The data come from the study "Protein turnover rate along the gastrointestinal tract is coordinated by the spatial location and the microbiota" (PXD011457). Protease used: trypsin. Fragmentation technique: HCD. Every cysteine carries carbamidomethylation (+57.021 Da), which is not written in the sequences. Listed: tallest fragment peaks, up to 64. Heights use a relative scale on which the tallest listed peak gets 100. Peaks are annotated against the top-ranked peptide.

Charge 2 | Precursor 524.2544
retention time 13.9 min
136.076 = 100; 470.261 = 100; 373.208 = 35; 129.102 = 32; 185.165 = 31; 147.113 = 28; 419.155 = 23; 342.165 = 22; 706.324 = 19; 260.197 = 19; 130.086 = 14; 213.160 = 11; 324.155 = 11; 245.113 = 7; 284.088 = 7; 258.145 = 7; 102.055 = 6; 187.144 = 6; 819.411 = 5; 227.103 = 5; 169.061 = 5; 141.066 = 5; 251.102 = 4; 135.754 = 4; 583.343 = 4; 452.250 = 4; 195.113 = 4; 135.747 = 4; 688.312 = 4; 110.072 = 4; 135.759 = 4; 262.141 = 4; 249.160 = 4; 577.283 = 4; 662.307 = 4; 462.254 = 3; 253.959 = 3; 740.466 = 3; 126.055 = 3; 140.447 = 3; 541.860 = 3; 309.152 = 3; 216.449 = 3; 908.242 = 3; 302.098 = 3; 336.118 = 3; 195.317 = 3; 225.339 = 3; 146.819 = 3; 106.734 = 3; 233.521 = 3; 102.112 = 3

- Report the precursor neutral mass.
  With 1.00728 as the proton mass, (m/z − 1.00728) × 2 = 1046.494 Da.

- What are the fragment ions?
  147.113 -> y1 +K | 373.208 -> y3 +PE | 470.261 -> y4 +P | 583.343 -> y5 +I | 302.098 -> b3 +EGD | 129.102 -> y1-H2O | 130.086 -> y1-NH3 | 258.145 -> y2-H2O | 452.250 -> y4-H2O | 169.061 -> b2-H2O | 284.088 -> b3-H2O | 102.055 -> a1 | 195.113 -> internal-PP | 227.103 -> internal-PE | 324.155 -> internal-PPE | 336.118 -> internal-GDY | 136.076 -> Imm-Y

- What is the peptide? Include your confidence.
  EGDYIPPEK, 0.99

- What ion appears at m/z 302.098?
  At m/z 302.098: b3, corresponding to the first 3 residues (EGD), charge 1+.

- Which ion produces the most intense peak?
  The annotation at m/z 136.076 is Imm-Y, which stands for the immonium ion of tyrosine.